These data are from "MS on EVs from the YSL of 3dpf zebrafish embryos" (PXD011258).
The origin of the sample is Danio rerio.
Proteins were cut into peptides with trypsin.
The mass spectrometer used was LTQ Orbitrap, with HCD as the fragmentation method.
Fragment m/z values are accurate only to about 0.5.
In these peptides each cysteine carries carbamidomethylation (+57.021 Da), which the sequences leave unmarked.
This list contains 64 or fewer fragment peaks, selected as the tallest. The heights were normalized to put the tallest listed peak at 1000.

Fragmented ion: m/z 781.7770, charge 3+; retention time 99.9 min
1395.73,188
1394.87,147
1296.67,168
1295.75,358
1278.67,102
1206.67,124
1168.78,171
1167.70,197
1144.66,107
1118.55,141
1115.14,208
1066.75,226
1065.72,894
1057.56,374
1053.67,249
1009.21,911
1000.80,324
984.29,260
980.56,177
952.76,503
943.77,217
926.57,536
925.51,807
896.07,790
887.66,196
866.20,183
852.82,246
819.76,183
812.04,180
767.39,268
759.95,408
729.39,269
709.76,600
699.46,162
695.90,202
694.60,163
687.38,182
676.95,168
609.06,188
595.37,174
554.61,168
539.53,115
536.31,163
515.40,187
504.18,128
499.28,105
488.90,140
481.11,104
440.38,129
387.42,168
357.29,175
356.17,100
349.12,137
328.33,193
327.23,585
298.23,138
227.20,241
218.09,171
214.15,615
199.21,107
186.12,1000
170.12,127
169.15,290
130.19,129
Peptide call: NVLLLSDGHVQNQPVTLQLVR (prob. 0.99)
Chemical formula: C103H175N31O31; Monoisotopic mass: 2342.3070 Da; Mass error: +0.9 ppm; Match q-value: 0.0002; Protein: Poly [ADP-ribose] polymerase (parp4, A0A8M6Z886); Position in protein: 976-996; Species: Danio rerio; Neutral mass: 2342.309 Da; Order taken from the database: D7-H9, P14-V15, T16-L17, L19-R21
Interpreted peaks:
a2	186.12
b2	214.15
b3	327.23
y3	387.42
b4	440.38
y4	515.40
b5-NH3	536.31
b13++	709.76
y6	729.39
y15++	852.82
y16++	896.07
y8	925.51
y8 13C	926.57
y17++	952.76
y18++	1009.21
y9	1053.67
y19++	1065.72
y20++	1115.14
y10	1167.70
y10 13C	1168.78
y11	1295.75
y11 13C	1296.67
y12	1394.87